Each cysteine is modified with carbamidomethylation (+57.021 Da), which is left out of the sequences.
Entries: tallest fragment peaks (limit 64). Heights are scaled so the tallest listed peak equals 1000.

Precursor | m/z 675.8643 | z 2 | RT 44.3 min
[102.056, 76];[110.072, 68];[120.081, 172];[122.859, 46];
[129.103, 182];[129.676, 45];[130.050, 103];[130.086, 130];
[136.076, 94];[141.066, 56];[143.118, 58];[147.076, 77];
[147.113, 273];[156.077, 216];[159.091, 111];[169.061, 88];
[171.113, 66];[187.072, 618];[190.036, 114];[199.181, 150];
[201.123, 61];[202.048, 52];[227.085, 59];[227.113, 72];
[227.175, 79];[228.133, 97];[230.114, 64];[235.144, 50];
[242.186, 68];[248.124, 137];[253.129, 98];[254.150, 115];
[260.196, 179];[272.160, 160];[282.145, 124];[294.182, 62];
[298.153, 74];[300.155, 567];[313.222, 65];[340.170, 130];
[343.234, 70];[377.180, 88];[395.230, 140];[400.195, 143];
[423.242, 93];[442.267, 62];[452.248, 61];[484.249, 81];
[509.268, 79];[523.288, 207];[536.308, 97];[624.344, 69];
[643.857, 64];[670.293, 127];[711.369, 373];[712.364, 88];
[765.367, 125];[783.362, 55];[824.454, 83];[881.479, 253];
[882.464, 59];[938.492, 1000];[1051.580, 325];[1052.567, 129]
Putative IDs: {"EGILGGISTGATFK": "confident"}
Modified residues: none | Theoretical neutral mass: 1349.7191 Da | Mass error: -3.7 ppm | Matched intensity: 63% | Backbone bonds with an ion: 10 of 13 | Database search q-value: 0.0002 | Observed mass: 1349.714 Da
Peak labels:
102.056	a1
120.081	immonium F
129.103	y1-H2O
130.086	y1-NH3
143.118	internal GI-CO
147.113	y1
169.061	b2-H2O
171.113	internal GI
187.072	b2
199.181	internal IL-CO
201.123	internal IS
227.175	internal IL
228.133	internal LGG
230.114	internal TGA
272.160	a3
282.145	b3-H2O
294.182	y2
300.155	b3
377.180	internal GATF
395.230	y3
452.248	b5-H2O
509.268	b6-H2O
523.288	y5
711.369	y7
824.454	y8
881.479	y9
938.492	y10
1051.580	y11

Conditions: Proteins were cut into peptides with trypsin. Data were collected with HCD fragmentation on Q Exactive HF.